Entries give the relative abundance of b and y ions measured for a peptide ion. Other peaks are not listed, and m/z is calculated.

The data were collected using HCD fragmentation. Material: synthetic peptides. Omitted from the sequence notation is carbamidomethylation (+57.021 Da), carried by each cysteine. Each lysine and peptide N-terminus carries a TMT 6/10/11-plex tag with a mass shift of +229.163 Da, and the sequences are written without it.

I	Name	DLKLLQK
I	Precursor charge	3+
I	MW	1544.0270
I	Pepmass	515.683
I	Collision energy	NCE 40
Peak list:
345.197 (int. 100.0) = b1
376.276 (int. 71.0) = y1
408.273 (int. 58.0) = b3²⁺
458.281 (int. 30.0) = b2
464.815 (int. 61.0) = b4²⁺
504.334 (int. 82.0) = y2
521.357 (int. 48.0) = b5²⁺
544.384 (int. 19.0) = y5²⁺
585.387 (int. 38.0) = b6²⁺
600.926 (int. 83.0) = y6²⁺
617.418 (int. 74.0) = y3
730.502 (int. 58.0) = y4
815.539 (int. 16.0) = b3
928.623 (int. 12.0) = b4
1041.707 (int. 10.0) = b5
1169.766 (int. 4.0) = b6
END

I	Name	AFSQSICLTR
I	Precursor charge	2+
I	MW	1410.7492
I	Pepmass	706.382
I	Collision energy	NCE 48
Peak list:
175.119 (int. 100.0) = y1
276.167 (int. 17.0) = y2
301.207 (int. 95.0) = b1
389.251 (int. 11.0) = y3
448.276 (int. 57.0) = b2
535.308 (int. 45.0) = b3
549.281 (int. 10.0) = y4
662.365 (int. 7.0) = y5
663.366 (int. 50.0) = b4
749.397 (int. 5.0) = y6
750.398 (int. 43.0) = b5
863.482 (int. 4.0) = b6
877.456 (int. 2.0) = y7
964.488 (int. 3.0) = y8
1111.556 (int. 2.0) = y9
END

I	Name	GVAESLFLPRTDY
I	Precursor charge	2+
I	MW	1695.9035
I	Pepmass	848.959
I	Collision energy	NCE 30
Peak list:
287.192 (int. 11.1) = b1
386.260 (int. 22.2) = b2
457.297 (int. 11.1) = b3
586.340 (int. 22.2) = b4
650.385 (int. 11.1) = b10²⁺
651.310 (int. 22.2) = y5
673.372 (int. 11.1) = b5
758.422 (int. 100.0) = b12²⁺
786.456 (int. 11.1) = b6
933.524 (int. 22.2) = b7
1046.608 (int. 22.2) = b8
END

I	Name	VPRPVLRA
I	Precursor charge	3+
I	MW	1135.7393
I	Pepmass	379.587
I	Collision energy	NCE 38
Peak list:
246.156 (int. 4.0) = y2
278.184 (int. 5.0) = y5²⁺
291.700 (int. 31.0) = b3²⁺
329.239 (int. 100.0) = b1
340.226 (int. 6.0) = b4²⁺
359.240 (int. 21.0) = y3
389.760 (int. 16.0) = b5²⁺
404.761 (int. 21.0) = y7²⁺
426.291 (int. 1.0) = b2
446.303 (int. 8.0) = b6²⁺
458.309 (int. 17.0) = y4
555.361 (int. 58.0) = y5
END

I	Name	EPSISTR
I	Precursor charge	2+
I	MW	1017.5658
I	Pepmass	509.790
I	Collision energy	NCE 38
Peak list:
175.119 (int. 66.0) = y1
276.167 (int. 4.0) = y2
330.687 (int. 5.0) = y6²⁺
359.213 (int. 67.0) = b1
363.199 (int. 6.0) = y3
543.298 (int. 34.0) = b3
656.382 (int. 27.0) = b4
660.367 (int. 100.0) = y6
743.414 (int. 28.0) = b5
844.461 (int. 14.0) = b6
END

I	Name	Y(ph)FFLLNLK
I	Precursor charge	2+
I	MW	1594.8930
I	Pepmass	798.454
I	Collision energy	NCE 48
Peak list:
376.276 (int. 100.0) = y1
473.200 (int. 94.0) = b1
489.360 (int. 21.0) = y2
603.403 (int. 22.0) = y3
620.268 (int. 59.0) = b2
716.487 (int. 10.0) = y4
767.337 (int. 60.0) = b3
880.421 (int. 24.0) = b4
1107.548 (int. 9.0) = b6
END

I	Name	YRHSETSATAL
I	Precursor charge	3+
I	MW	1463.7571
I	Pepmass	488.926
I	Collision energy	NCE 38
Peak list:
132.102 (int. 77.2) = y1
203.139 (int. 29.8) = y2
387.216 (int. 1.8) = b4²⁺
451.738 (int. 17.5) = b5²⁺
502.262 (int. 24.6) = b6²⁺
536.773 (int. 49.1) = y10²⁺
545.778 (int. 100.0) = b7²⁺
549.335 (int. 5.3) = b2
581.296 (int. 94.7) = b8²⁺
631.820 (int. 59.7) = b9²⁺
667.339 (int. 15.8) = b10²⁺
902.468 (int. 1.8) = b5
1161.585 (int. 3.5) = b8
END

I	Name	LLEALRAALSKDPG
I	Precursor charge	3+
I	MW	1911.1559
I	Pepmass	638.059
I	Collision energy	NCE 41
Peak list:
173.092 (int. 46.2) = y2
288.119 (int. 15.4) = y3
343.254 (int. 69.2) = b1
456.338 (int. 46.2) = b2
463.305 (int. 53.8) = b6²⁺
534.342 (int. 15.4) = b8²⁺
585.381 (int. 92.3) = b3
590.884 (int. 7.7) = b9²⁺
645.377 (int. 7.7) = y4
656.418 (int. 100.0) = b4
664.398 (int. 30.8) = y11²⁺
728.920 (int. 7.7) = y12²⁺
732.409 (int. 30.8) = y5
769.502 (int. 30.8) = b5
785.462 (int. 23.1) = y13²⁺
845.493 (int. 23.1) = y6
916.530 (int. 15.4) = y7
987.567 (int. 15.4) = y8
END

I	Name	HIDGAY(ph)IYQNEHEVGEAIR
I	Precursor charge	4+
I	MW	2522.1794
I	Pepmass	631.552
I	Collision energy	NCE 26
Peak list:
175.119 (int. 7.0) = y1
184.118 (int. 1.0) = b1²⁺
240.660 (int. 2.0) = b2²⁺
288.203 (int. 2.0) = y2
298.174 (int. 46.0) = b3²⁺
326.684 (int. 51.0) = b4²⁺
359.240 (int. 6.0) = y3
362.203 (int. 38.0) = b5²⁺
367.229 (int. 31.0) = b1
455.741 (int. 12.0) = y8²⁺
480.313 (int. 15.0) = b2
482.232 (int. 4.0) = y12³⁺
483.718 (int. 100.0) = b6²⁺
488.283 (int. 2.0) = y4
519.927 (int. 5.0) = y13³⁺
520.262 (int. 6.0) = y9²⁺
540.260 (int. 19.0) = b7²⁺
545.304 (int. 18.0) = y5
577.283 (int. 17.0) = y10²⁺
584.264 (int. 6.0) = b12³⁺
595.340 (int. 26.0) = b3
600.937 (int. 2.0) = y14³⁺
621.792 (int. 4.0) = b8²⁺
624.616 (int. 13.0) = y15³⁺
641.313 (int. 23.0) = y11²⁺
643.623 (int. 22.0) = y16³⁺
644.373 (int. 13.0) = y6
652.362 (int. 14.0) = b4
660.301 (int. 2.0) = b14³⁺
681.965 (int. 6.0) = y17³⁺
685.821 (int. 3.0) = b9²⁺
719.660 (int. 3.0) = y18³⁺
722.844 (int. 78.0) = y12²⁺
773.415 (int. 11.0) = y7
779.386 (int. 31.0) = y13²⁺
807.364 (int. 3.0) = b11²⁺
900.901 (int. 29.0) = y14²⁺
910.474 (int. 6.0) = y8
936.420 (int. 3.0) = y15²⁺
964.931 (int. 10.0) = y16²⁺
966.428 (int. 10.0) = b6
1022.444 (int. 4.0) = y17²⁺
1039.517 (int. 1.0) = y9
1079.512 (int. 3.0) = b7
1082.981 (int. 1.0) = b16²⁺
1153.560 (int. 2.0) = y10
END

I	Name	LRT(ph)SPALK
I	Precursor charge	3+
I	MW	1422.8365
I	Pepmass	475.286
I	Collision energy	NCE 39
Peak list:
250.181 (int. 45.0) = b2²⁺
329.228 (int. 25.0) = y4²⁺
340.688 (int. 35.0) = b3²⁺
343.254 (int. 12.0) = b1
376.276 (int. 100.0) = y1
384.204 (int. 5.0) = b4²⁺
468.249 (int. 5.0) = b6²⁺
489.360 (int. 80.0) = y2
499.355 (int. 7.0) = b2
560.397 (int. 47.0) = y3
657.450 (int. 83.0) = y4
744.482 (int. 28.0) = y5
END

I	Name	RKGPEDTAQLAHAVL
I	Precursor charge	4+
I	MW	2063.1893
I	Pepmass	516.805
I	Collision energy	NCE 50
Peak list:
132.102 (int. 6.0) = y1
193.639 (int. 1.0) = b1²⁺
231.170 (int. 6.0) = y2
267.522 (int. 1.0) = b3³⁺
299.873 (int. 2.0) = b4³⁺
342.887 (int. 11.0) = b5³⁺
372.268 (int. 4.0) = b2²⁺
381.229 (int. 96.0) = b6³⁺
386.271 (int. 6.0) = b1
400.779 (int. 4.0) = b3²⁺
414.912 (int. 33.0) = b7³⁺
438.591 (int. 39.0) = b8³⁺
439.266 (int. 7.0) = y4
481.277 (int. 58.0) = b9³⁺
513.827 (int. 15.0) = b5²⁺
518.972 (int. 2.0) = b10³⁺
571.340 (int. 100.0) = b6²⁺
588.337 (int. 2.0) = b12³⁺
621.864 (int. 40.0) = b7²⁺
657.383 (int. 64.0) = b8²⁺
721.412 (int. 76.0) = b9²⁺
777.954 (int. 3.0) = b10²⁺
1141.673 (int. 2.0) = b6
1242.721 (int. 1.0) = b7
1313.758 (int. 3.0) = b8
END

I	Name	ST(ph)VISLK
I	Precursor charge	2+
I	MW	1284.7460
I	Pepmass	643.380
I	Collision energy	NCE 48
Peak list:
317.202 (int. 41.0) = b1
376.276 (int. 100.0) = y1
498.216 (int. 3.0) = b2
576.392 (int. 54.0) = y3
689.476 (int. 19.0) = y4
788.544 (int. 8.0) = y5
END